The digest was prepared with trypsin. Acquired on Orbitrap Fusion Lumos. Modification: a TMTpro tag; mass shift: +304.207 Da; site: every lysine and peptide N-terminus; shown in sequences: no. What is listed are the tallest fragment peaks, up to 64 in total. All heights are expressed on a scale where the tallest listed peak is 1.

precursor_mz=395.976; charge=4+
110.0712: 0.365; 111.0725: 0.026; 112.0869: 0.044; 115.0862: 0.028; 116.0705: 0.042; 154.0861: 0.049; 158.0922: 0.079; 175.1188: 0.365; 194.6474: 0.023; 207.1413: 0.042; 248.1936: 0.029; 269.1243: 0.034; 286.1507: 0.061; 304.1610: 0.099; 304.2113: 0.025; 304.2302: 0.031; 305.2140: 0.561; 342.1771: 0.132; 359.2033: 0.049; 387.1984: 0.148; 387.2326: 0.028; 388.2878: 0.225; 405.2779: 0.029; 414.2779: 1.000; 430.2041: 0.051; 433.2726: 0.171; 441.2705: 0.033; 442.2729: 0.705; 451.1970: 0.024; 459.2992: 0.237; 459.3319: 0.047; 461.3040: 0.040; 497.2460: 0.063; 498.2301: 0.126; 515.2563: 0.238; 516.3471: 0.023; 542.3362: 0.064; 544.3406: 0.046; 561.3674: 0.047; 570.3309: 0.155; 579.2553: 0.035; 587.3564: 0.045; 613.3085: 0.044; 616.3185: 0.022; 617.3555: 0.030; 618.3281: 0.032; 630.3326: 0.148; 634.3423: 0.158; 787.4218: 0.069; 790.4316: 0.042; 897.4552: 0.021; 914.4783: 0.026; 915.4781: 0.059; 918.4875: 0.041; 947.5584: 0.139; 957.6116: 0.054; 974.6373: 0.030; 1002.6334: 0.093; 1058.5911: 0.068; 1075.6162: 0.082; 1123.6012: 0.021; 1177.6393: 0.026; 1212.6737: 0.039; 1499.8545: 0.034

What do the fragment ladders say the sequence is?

The precursor is at m/z 395.976, its charge is 4+, and its neutral mass is 1579.875 Da.

y ladder, read from the C-terminal end, beginning with water plus a proton (19.018):
y1 175.1188: +156.1010 = R
y2 304.1610: +129.0422 = E
y3 451.1970: +147.0360 = M(+15.99)
y4 579.2553: +128.0583 = Q
Last y ion to whole peptide (MH+): 1001.63 = an unread stretch

Take a proton (1.007) as the start and read the b series from the N-terminus:
b1 442.2729: +441.2656 = H with the terminal +304.21
b2 570.3309: +128.0580 = Q
b3 1002.6334: +432.3025 = K(+304.21)

Assigned peptide HQKQM(ox)ER, theoretical mass 1579.875 Da.

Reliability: 99%
Peak identities:
a1	414.28
b1	442.27
tag ion	305.21
imm H	110.07
y1	175.12
y4-CH4SO	515.26
b2	570.33
y3-CH4SO	387.20
y5-CH4SO	947.56
y2	304.16
b3	1002.63
y6-CH4SO	1075.62
y1-NH3	158.09
a2	542.34
y2-H2O	286.15
int QK	561.37
imm R-NH3	112.09
y4	579.26
a3	974.64
y3	451.20